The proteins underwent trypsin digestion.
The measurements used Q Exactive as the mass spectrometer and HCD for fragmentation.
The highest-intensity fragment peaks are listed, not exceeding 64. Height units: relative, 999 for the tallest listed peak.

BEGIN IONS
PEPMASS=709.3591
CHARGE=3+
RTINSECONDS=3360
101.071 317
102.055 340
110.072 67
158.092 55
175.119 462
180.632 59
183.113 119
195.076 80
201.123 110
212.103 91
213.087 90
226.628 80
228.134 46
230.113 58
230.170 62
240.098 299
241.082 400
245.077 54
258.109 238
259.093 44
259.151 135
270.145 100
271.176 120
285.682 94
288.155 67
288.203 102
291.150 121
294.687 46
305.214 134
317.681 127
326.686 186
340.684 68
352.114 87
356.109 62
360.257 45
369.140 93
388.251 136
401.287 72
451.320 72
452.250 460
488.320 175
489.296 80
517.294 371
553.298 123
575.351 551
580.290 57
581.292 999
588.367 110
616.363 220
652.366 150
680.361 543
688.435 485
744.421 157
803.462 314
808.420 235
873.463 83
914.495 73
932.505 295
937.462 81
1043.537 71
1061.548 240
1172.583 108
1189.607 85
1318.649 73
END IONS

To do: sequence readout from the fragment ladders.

With a charge of 3+, the precursor at m/z 709.3591 amounts to 2125.055 Da as a neutral molecule.

Beginning at water plus a proton (19.018), read the y ions from the C-terminus:
y1 175.119: +156.101 = R
y2 288.203: +113.084 = L/I
y3 401.287: +113.084 = L/I
y4 488.320: +87.033 = S
y5 575.351: +87.031 = S
y6 688.435: +113.084 = L/I
y7 803.462: +115.027 = D
y8 932.505: +129.043 = E
y9 1061.548: +129.043 = E
y10 1189.607: +128.059 = Q
y11 1318.649: +129.042 = E
MH+ minus the last y ion: 807.41 = a gap that this step does not resolve

b ions, from the N-terminus, starting at a proton (1.007):
b1 452.250: +451.243 = M(+15.99) with the terminal +304.21
b2 581.292: +129.042 = E
b3 680.361: +99.069 = V
b4 808.420: +128.059 = Q
b5 937.462: +129.042 = E

Matched peptide: [TMTpro]-M[Oxidation]EVQEQEEDISSLIR. Calculated mass: 2125.053 Da. The steps do not tell L from I, so the letters chosen there are not shown by the ladders.

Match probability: 0.99
Assigned peaks:
Q immonium	101.071
E immonium	102.055
y1-NH3	158.092
y1	175.119
internal IS-H2O	183.113
internal IS	201.123
internal VQ	228.134
internal QE-CO	230.113
internal QE-H2O	240.098
internal EE-H2O	241.082
internal ED	245.077
internal QE	258.109
internal EE	259.093
internal ISS-H2O	270.145
y2-NH3	271.176
internal ISS	288.155
y2	288.203
cleaved tag	305.214
y3	401.287
b1	452.250
y4	488.320
b2-CH4SO	517.294
a2	553.298
y5	575.351
b2	581.292
b3-CH4SO	616.363
a3	652.366
b3	680.361
y6	688.435
b4-CH4SO	744.421
y7	803.462
b4	808.420
b5-CH4SO	873.463
y8-H2O	914.495
y8	932.505
b5	937.462
y9-H2O	1043.537
y9	1061.548
y10-NH3	1172.583
y10	1189.607
y11	1318.649